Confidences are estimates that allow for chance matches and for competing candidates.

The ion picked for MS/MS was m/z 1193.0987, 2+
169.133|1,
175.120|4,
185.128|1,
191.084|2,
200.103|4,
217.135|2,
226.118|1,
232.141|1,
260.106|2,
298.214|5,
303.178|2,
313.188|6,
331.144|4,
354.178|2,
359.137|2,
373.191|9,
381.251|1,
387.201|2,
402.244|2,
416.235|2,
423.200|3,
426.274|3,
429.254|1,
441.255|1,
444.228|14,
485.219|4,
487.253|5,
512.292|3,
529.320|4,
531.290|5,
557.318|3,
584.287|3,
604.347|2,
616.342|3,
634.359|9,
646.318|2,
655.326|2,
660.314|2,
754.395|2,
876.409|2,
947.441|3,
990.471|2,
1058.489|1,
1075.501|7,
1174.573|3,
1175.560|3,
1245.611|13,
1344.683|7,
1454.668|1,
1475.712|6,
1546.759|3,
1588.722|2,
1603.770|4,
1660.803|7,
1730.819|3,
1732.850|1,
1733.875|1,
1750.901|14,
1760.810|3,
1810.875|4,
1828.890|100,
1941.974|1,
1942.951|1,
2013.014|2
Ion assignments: 175.120 = y1, 185.128 = internal AL, 200.103 = internal QA, 217.135 = a2, 226.118 = internal PAG, 232.141 = y2, 260.106 = internal MQ, 303.178 = y3, 313.188 = internal QAL, 331.144 = internal MQA, 354.178 = internal PAGGA, 373.191 = b3, 402.244 = y4, 416.235 = a4, 444.228 = b4, 485.219 = internal PAGGAM, 529.320 = a5, 531.290 = y5, 557.318 = b5, 646.318 = y6, 876.409 = y8, 947.441 = y9, 1075.501 = y10, 1174.573 = y11, 1245.611 = y12, 1344.683 = y13, 1475.712 = y14, 1546.759 = y15, 1603.770 = y16, 1660.803 = y17, 1810.875 = y19-H2O, 1828.890 = y19, 1941.974 = y20, 2013.014 = y21
Call: LMQALPAGGAMVAVQATEDEVAGR (confident)
Chemical formula: C100H169N29O34S2
Order not shown by the fragments: L1-Q3, P6-A7, T17-E18

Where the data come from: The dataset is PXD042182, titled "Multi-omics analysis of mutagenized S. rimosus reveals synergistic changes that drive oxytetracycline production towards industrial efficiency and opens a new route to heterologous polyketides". The sample is from Streptomyces rimosus subsp. rimosus. Recorded for this sample: material: cells. Proteins were subjected to digestion with trypsin. Spectrometer: Q Exactive HF. Processing: isotope clusters collapsed and converted to charge 1; other peaks left as measured.